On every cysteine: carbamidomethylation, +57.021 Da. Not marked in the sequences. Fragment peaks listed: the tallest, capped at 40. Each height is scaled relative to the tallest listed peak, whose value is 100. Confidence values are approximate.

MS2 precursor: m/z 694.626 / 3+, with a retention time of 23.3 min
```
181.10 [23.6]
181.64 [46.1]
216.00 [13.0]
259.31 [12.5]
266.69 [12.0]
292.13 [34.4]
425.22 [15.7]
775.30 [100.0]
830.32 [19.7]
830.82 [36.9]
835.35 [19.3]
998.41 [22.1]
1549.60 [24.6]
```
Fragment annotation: 835.35 is y7; 998.41 is y8 +Y; 1549.60 is y13; 775.30 is y13²⁺; 292.13 is b2 +YQ; 830.32 is y14-H2O²⁺; 830.82 is y14-NH3²⁺
Plausible peptides:
#1 YQLQPDDSHYDEEREAS | high
Modified residues: none
Molecular formula: C87H124N24O36
Calculated monoisotopic mass: 2080.8610 Da
Matched intensity: 68%
Bonds covered: 4 of 16
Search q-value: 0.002
Source protein: Casein kinase I homolog 2 (YCK2, P23292)
Protein positions: 448-464
Protein's organism: Saccharomyces cerevisiae

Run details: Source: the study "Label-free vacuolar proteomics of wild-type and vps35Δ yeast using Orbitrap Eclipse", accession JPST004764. The sample analysed here came from Saccharomyces cerevisiae. Enzyme used for proteolysis: trypsin. Instrument: Orbitrap Eclipse; fragmentation: HCD.